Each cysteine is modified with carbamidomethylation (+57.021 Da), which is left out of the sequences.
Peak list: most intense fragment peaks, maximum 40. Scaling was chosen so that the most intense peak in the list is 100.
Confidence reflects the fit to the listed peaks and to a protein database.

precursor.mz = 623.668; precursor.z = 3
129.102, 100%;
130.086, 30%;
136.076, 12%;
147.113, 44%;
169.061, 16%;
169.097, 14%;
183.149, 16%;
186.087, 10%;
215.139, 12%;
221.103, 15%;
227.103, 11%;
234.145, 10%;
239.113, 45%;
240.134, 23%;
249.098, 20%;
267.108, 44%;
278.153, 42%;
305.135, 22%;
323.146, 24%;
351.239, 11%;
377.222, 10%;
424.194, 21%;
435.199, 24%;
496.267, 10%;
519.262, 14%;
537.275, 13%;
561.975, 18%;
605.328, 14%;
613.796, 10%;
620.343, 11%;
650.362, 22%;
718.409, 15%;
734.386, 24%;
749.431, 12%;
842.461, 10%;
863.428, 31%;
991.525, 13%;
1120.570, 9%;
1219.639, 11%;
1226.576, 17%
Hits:
- GQHTIIVEKENTAAVMK (prob. 99%)
Molecular formula: C80H137N23O26S; Explained intensity: 71%; Bonds covered: 13 of 16; Protein match: Fluoroacetyl-CoA thioesterase (flK, C7GFP3); Species: Roseburia intestinalis
Identified fragments:
  129.102 y1-H2O
  130.086 y1-NH3
  147.113 y1
  169.061 b2-NH3
  186.087 b2
  215.139 internal TI
  221.103 internal HT-H2O
  239.113 internal HT
  278.153 y2
  305.135 b3-H2O
  323.146 b3
  377.222 y3
  424.194 b4
  496.267 y9 2+
  519.262 b5-H2O
  537.275 b5
  561.975 y15 3+
  620.343 y6
  650.362 b6
  734.386 y7
  749.431 b7
  842.461 y15 2+
  863.428 y8
  991.525 y9
  1120.570 y10
  1219.639 y11

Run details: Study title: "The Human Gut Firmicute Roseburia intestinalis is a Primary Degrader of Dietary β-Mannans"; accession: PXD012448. The specimen is from Roseburia intestinalis L1-82. Conditions of this sample: strain: L1-82; genome: PRJNA30005; medium: YCFA with 0.5% glucose; time: mid-exponential phase. Enzyme: trypsin. Fragmentation was carried out by HCD, with Q Exactive as the instrument.